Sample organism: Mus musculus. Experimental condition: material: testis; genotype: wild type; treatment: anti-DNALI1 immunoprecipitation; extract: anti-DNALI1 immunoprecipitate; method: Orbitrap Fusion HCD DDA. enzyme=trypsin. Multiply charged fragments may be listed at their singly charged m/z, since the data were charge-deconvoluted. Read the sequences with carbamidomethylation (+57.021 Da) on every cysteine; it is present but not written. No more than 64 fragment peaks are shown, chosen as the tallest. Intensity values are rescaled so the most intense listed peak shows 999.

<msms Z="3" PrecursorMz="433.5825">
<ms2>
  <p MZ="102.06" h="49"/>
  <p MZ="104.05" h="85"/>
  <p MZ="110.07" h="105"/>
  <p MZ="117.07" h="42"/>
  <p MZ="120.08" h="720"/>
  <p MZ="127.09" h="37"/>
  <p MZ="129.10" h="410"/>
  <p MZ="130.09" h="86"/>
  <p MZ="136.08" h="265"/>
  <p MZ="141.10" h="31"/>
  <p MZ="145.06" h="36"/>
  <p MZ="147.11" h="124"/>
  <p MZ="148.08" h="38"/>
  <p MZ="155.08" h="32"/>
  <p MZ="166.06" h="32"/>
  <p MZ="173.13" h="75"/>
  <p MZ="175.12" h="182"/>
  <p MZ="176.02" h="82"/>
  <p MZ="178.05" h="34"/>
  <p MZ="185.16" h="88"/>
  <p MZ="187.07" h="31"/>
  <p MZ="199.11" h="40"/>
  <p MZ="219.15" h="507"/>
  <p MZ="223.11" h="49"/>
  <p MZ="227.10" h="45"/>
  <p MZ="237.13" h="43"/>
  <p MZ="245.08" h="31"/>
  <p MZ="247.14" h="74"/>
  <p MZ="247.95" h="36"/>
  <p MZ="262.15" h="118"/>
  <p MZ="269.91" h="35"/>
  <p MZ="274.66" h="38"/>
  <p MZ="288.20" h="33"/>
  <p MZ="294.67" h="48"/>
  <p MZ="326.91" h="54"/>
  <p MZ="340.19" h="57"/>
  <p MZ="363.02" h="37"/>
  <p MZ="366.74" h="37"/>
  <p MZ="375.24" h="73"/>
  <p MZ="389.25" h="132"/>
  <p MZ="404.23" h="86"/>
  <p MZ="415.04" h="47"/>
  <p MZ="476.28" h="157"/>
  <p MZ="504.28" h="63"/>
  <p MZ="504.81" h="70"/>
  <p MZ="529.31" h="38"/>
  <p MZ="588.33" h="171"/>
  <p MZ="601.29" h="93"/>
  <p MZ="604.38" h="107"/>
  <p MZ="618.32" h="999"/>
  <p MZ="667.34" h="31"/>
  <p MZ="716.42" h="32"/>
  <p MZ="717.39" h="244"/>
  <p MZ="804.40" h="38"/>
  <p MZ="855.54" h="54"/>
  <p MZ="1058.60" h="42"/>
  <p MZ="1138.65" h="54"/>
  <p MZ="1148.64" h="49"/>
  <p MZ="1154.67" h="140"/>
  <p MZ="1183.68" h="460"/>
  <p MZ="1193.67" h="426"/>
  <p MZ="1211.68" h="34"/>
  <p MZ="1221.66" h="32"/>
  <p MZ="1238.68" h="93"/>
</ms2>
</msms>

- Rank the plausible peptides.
  SGPELVKPGTSVK
Match probability: 99%
Alternatives: -

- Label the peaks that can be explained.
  {"102.06": "immonium E", "117.07": "a2", "129.10": "y1-H2O", "130.09": "y1-NH3", "145.06": "b2", "147.11": "y1", "294.67": "y6++", "529.31": "y10++", "588.33": "y6", "716.42": "y7", "1154.67": "y11", "1193.67": "y12-H2O", "1211.68": "y12"}

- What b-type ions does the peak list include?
  b2.